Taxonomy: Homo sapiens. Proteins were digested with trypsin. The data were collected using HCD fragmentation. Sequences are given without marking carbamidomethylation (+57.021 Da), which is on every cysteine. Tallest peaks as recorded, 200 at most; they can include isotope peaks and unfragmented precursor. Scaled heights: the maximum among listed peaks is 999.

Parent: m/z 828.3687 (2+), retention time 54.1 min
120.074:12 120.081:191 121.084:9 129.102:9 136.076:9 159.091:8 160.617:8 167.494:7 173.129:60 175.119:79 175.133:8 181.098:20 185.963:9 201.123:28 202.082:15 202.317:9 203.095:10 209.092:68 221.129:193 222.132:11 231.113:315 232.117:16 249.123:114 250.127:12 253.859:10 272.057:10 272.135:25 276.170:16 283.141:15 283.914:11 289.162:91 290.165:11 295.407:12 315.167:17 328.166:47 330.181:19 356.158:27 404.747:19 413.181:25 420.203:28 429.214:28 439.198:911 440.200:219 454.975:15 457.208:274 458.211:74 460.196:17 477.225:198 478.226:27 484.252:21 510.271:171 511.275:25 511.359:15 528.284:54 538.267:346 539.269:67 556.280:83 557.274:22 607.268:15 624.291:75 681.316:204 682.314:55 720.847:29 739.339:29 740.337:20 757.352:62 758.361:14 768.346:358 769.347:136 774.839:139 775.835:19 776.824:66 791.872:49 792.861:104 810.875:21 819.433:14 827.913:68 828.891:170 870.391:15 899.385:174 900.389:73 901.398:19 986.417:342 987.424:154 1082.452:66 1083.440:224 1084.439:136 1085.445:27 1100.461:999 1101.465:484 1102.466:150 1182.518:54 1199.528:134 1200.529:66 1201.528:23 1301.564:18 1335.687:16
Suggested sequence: (-17.03)-QPFTVNSMSGFGMNR (99%)
Precursor mass error: -0.2 ppm
Protein match: CCR4-NOT transcription complex subunit 2 (CNOT2, Q9NZN8)
Location: 184-198
Observed mass: 1654.723 Da
Identified fragments: y1 175.12 | y2 289.16 | y3 420.20 | y4 477.23 | y5 624.29 | y6 681.32 | y7 768.35 | y8 899.39 | y9 986.42 | y10 1100.46 | y11 1199.53 | b2 209.09 | b3 356.16 | b4 457.21 | b5 556.28 | b7 757.35 | y2-NH3 272.14 | y4-NH3 460.20 | y5-NH3 607.27 | y10-H2O 1082.45 | y10-NH3 1083.44 | b4-H2O 439.20 | b5-H2O 538.27 | b7-H2O 739.34 | a2 181.10 | a3 328.17 | a4 429.21 | a5 528.28 | int. TV-CO 173.13 | int. TV 201.12 | int. NS 202.08 | int. FT-CO 221.13 | int. FT-H2O 231.11 | int. FT 249.12 | int. TVN 315.17 | immonium F 120.08 | immonium F M+1 121.08 | int. FT-CO M+1 222.13 | int. FT-H2O M+1 232.12 | int. FT M+1 250.13 | y2 M+1 290.17 | b4-H2O M+1 440.20 | b4 M+1 458.21 | y4 M+1 478.23 | b5-H2O M+1 539.27 | y6 M+1 682.31 | b7-H2O M+1 740.34 | b7 M+1 758.36 | y7 M+1 769.35 | y8 M+1 900.39 | y8 M+2 901.40 | y9 M+1 987.42 | y10-NH3 M+1 1084.44 | y10-NH3 M+2 1085.45 | y10 M+1 1101.47 | y10 M+2 1102.47 | y11 M+1 1200.53 | y11 M+2 1201.53